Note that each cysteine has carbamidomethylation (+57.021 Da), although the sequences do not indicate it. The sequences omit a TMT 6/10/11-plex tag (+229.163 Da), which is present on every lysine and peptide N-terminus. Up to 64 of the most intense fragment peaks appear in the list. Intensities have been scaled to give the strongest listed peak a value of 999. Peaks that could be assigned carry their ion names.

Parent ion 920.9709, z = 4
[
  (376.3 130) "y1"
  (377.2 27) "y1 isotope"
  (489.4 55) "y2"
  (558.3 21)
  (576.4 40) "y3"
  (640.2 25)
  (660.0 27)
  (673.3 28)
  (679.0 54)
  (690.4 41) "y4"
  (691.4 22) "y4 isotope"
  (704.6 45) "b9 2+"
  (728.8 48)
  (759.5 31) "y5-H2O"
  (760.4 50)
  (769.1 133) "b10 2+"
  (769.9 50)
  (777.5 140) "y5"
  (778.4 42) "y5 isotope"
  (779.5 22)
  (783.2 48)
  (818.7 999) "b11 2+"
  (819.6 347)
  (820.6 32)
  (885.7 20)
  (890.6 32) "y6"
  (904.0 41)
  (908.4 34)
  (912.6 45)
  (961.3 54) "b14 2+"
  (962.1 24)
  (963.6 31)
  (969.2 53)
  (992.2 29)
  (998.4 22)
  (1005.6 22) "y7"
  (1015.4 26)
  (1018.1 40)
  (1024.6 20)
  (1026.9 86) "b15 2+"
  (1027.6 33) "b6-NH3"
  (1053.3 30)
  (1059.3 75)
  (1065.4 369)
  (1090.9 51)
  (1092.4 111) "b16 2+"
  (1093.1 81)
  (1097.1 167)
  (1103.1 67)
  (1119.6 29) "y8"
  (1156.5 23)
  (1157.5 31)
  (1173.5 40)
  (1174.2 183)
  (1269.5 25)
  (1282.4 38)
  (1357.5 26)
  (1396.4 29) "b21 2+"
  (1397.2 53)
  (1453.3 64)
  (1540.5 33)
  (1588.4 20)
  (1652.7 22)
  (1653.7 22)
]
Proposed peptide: KLAEGSAYEEVPTSMMYSENDISNSIK - 99%
Monoisotopic mass: 3679.8570 Da | Explained intensity: 45% | Backbone bonds with an ion: 14 of 26 | Precursor neutral mass: 3679.854 Da

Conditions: The origin of the sample is Homo sapiens. The sample: fraction: 5. Digestion enzyme: trypsin. The mass spectrometer used was Orbitrap Fusion Lumos, with CID as the fragmentation method. Fragment m/z values are accurate only to about 0.5.